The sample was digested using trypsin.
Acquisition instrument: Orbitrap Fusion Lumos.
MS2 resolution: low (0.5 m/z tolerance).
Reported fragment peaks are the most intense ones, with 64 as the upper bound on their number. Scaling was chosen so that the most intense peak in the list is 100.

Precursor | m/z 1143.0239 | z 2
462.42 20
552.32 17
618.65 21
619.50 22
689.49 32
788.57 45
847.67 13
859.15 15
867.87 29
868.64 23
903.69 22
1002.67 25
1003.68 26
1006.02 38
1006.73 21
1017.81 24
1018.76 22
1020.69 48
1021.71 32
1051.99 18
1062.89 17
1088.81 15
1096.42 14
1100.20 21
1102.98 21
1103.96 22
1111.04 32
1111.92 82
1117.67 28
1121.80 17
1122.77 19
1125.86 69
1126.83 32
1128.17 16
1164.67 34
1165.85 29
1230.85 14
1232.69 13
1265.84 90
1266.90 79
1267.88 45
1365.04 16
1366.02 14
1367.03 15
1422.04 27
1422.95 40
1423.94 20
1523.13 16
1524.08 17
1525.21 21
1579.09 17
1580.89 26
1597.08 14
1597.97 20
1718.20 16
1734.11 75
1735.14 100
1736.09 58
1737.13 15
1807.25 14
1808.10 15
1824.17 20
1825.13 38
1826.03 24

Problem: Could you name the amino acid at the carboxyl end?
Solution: Lysine (K)

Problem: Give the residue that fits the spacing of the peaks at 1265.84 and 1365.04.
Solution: Between the peaks lies a gap of 99.20, matching valine (V), for which the residue mass is 99.07.

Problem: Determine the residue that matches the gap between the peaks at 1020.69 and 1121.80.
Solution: Spacing 101.11 -> threonine (T), residue mass 101.05.

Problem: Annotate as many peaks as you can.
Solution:
- 462.42: y4+
- 618.65: y6+ +GV
- 689.49: y7+ +A
- 788.57: y8+ +V
- 903.69: y9+ +D
- 1017.81: y10+ +N
- 1164.67: y11+ +F
- 1265.84: y12+ +T
- 1365.04: y13+ +V
- 1422.04: y14+ +G
- 1523.13: y15+ +T
- 1734.11: y17+ +PN
- 867.87: y17++
- 552.32: b4+
- 1020.69: b9+
- 1121.80: b10+ +T
- 1597.08: b14+
- 1824.17: b17+ +AGV
- 847.67: b7-NH3+
- 1002.67: b9-H2O+
- 1003.68: b9-NH3+
- 1021.71: b9+ iso1
- 1165.85: y11+ iso1
- 1266.90: y12+ iso1
- 1366.02: y13+ iso1
- 1524.08: y15+ iso1

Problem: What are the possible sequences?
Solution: FQM(ox)EPNTGVTFNDVAGVDEAK (99%)

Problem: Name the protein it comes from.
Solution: AAA+ ATPase domain-containing protein (SELMODRAFT_156952, D8SNM1), residues 122 to 142; number of other genes with the same peptide: 1.

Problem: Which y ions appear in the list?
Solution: y4, y6, y7, y8, y9, y10, y11, y12, y13, y14, y15 and y17.